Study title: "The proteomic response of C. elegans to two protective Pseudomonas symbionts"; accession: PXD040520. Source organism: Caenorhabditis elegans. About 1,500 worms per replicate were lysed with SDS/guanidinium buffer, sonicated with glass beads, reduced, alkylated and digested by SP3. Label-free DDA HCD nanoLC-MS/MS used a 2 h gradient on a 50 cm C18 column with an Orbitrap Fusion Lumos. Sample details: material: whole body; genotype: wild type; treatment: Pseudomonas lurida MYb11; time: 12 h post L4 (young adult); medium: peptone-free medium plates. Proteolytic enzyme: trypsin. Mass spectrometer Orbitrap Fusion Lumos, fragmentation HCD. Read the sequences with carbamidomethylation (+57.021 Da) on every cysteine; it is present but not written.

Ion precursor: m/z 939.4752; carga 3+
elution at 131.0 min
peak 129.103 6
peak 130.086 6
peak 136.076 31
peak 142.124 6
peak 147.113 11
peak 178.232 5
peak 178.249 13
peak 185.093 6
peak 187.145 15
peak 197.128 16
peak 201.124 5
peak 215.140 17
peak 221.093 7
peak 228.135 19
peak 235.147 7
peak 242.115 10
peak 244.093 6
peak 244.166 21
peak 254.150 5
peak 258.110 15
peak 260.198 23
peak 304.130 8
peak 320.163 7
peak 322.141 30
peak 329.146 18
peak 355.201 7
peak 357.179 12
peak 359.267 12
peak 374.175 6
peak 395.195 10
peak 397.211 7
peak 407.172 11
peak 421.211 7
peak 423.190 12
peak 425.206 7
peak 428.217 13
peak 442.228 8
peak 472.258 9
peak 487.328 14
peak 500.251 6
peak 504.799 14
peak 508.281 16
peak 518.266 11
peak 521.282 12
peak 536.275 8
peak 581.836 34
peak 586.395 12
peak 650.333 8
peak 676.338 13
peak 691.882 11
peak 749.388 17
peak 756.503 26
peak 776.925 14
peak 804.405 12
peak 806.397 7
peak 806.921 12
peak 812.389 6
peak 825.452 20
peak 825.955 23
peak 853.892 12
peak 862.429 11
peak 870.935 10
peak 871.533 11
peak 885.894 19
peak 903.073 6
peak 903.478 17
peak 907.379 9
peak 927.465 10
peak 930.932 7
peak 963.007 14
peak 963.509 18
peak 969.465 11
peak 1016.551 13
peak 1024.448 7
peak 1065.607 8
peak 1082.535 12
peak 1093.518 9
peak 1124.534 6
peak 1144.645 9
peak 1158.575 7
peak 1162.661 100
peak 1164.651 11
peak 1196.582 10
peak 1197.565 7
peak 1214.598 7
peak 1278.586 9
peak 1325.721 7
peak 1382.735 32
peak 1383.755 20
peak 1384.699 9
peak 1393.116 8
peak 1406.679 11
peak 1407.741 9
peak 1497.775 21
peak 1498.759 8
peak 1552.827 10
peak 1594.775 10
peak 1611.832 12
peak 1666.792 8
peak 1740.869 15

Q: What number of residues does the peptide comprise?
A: 26 residues.

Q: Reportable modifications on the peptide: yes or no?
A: Yes. Modification(s): deamidation on N13.

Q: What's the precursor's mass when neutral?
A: That works out to 2815.404 Da: (m/z − 1.00728) × 3.

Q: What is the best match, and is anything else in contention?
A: LTTGYVQEAIENN[Deamidated]GYPGHDGIVQVLK, 0.98

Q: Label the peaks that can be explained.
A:
m/z 147.113: y1
m/z 260.198: y2
m/z 359.267: y3
m/z 487.328: y4
m/z 244.166: y4^2
m/z 586.395: y5
m/z 756.503: y7
m/z 871.533: y8
m/z 504.799: y9^2
m/z 1065.607: y10
m/z 1162.661: y11
m/z 581.836: y11^2
m/z 1325.721: y12
m/z 1382.735: y13
m/z 691.882: y13^2
m/z 1497.775: y14
m/z 749.388: y14^2
m/z 1611.832: y15
m/z 1740.869: y16
m/z 870.935: y16^2
m/z 927.465: y17^2
m/z 963.007: y18^2
m/z 215.140: b2
m/z 536.275: b5
m/z 129.103: y1-H2O
m/z 130.086: y1-NH3
m/z 1144.645: y11-H2O
m/z 1594.775: y15-NH3
m/z 862.429: y16-NH3^2
m/z 1082.535: y20-H2O^2
m/z 197.128: b2-H2O
m/z 355.201: b4-H2O
m/z 518.266: b5-H2O
m/z 187.145: a2
m/z 508.281: a5
m/z 221.093: internal GY
m/z 228.135: internal VQ
m/z 244.093: internal EN
m/z 258.110: internal QE
m/z 304.130: internal TGY-H2O
m/z 320.163: internal GYV
m/z 322.141: internal TGY
m/z 329.146: internal QEA
m/z 357.179: internal VQE
m/z 407.172: internal PGHD
m/z 421.211: internal TGYV
m/z 423.190: internal TTGY
m/z 428.217: internal VQEA
m/z 442.228: internal QEAI
m/z 136.076: Imm-Y
m/z 963.509: y18^2 iso1

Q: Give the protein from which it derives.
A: Probable replication factor A 73 kDa subunit (rpa-1, Q19537), residues 22 to 47.

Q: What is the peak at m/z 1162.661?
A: m/z 1162.661 corresponds to y11, i.e. the last 11 residues (PGHDGIVQVLK), charge 1+.